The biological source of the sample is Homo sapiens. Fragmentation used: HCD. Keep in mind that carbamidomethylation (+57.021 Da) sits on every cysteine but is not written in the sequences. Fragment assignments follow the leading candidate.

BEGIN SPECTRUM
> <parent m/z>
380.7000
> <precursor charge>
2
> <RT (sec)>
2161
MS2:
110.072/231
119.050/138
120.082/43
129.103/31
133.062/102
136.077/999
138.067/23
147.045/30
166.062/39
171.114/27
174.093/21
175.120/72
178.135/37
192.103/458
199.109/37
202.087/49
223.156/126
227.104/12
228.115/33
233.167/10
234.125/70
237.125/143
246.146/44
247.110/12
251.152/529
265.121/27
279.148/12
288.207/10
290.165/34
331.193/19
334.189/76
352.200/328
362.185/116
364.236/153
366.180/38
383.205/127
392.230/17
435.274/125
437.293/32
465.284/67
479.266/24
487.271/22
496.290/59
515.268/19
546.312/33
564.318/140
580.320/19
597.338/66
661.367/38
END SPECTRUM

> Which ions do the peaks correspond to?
{"133.062": "y1 +N", "246.146": "y2 +I", "383.205": "y3 +H", "496.290": "y4 +L", "597.338": "y5 +T", "265.121": "b2 +YT", "515.268": "b4 +LH", "366.180": "y3-NH3", "479.266": "y4-NH3", "290.165": "y5-H2O++", "247.110": "b2-H2O", "237.125": "a2", "487.271": "a4", "334.189": "internal TLH-H2O", "352.200": "internal TLH", "364.236": "internal LHI", "465.284": "internal TLHI", "110.072": "imm(H)", "136.077": "imm(Y)"}

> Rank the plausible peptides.
- YTLHIN	90%

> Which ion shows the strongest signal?
At m/z 136.077 the ion is imm(Y), which denotes the immonium ion of tyrosine.

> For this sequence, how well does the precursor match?
Compared with the calculated m/z (380.7030), the error amounts to -8.0 ppm.

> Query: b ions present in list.
b2 and b4.